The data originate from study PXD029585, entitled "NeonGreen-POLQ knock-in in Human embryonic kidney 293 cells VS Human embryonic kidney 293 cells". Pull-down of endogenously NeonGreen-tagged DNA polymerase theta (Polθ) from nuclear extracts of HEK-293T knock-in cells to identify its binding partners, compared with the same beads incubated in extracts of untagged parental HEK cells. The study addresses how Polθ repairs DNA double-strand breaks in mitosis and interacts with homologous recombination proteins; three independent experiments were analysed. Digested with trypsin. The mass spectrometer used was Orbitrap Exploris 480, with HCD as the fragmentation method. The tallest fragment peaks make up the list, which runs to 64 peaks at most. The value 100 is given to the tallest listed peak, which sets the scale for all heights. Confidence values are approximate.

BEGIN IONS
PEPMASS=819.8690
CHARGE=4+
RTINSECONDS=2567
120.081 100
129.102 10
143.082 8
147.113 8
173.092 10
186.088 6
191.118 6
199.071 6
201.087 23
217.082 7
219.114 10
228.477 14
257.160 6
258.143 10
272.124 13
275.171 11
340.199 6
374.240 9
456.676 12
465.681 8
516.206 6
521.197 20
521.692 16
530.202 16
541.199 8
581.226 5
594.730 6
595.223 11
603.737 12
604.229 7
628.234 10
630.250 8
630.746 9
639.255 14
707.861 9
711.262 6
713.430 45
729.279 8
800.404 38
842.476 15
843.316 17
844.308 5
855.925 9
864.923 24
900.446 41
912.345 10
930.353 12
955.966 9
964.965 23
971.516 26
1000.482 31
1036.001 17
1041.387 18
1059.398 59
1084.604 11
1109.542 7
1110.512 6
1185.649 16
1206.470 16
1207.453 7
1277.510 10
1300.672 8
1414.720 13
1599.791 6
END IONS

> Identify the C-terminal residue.
Lysine, K.

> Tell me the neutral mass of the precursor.
Result 3275.447 Da; calc: (m/z − 1.00728) × 4.

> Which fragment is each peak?
147.113 y1 +K, 275.171 y2 +Q, 374.240 y3 +V, 713.430 y6 +PNK, 842.476 y7 +E, 971.516 y8 +E, 1084.604 y9 +I, 1185.649 y10 +T, 1300.672 y11 +D, 1414.720 y12 +N, 707.861 y12^2, 1599.791 y14 +GQ, 800.404 y14^2, 864.923 y15^2 +E, 900.446 y16^2 +A, 964.965 y17^2 +E, 1000.482 y18^2 +A, 1036.001 y19^2 +A, 1109.542 y20^2 +F, 541.199 b5, 628.234 b6 +S, 729.279 b7 +T, 843.316 b8 +N, 930.353 b9 +S, 465.681 b9^2, 1059.398 b10 +E, 530.202 b10^2, 1206.470 b11 +F, 603.737 b11^2, 1277.510 b12 +A, 639.255 b12^2, 129.102 y1-H2O, 257.160 y2-H2O, 258.143 y2-NH3, 855.925 y15-H2O^2, 955.966 y17-H2O^2, 711.262 b7-H2O, 912.345 b9-H2O, 456.676 b9-H2O^2, 1041.387 b10-H2O, 521.197 b10-H2O^2, 521.692 b10-NH3^2, 594.730 b11-H2O^2, 595.223 b11-NH3^2, 630.250 b12-H2O^2, 630.746 b12-NH3^2, 143.082 int(AA), 173.092 int(AE-CO), 186.088 int(GQ), 191.118 int(FA-CO), 199.071 int(SE-H2O), 201.087 int(AE), 217.082 int(SE), 219.114 int(FA), 272.124 int(AAE), 340.199 int(PNK), 120.081 immonium F

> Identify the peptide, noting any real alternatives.
DSSHNSTNSEFAAEAEGQNDTIEEPNKVQK (99%)

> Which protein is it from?
3'-5' RNA nuclease TATDN2 (TATDN2, Q93075), residues 143 to 172.

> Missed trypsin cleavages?
1 missed, following K27.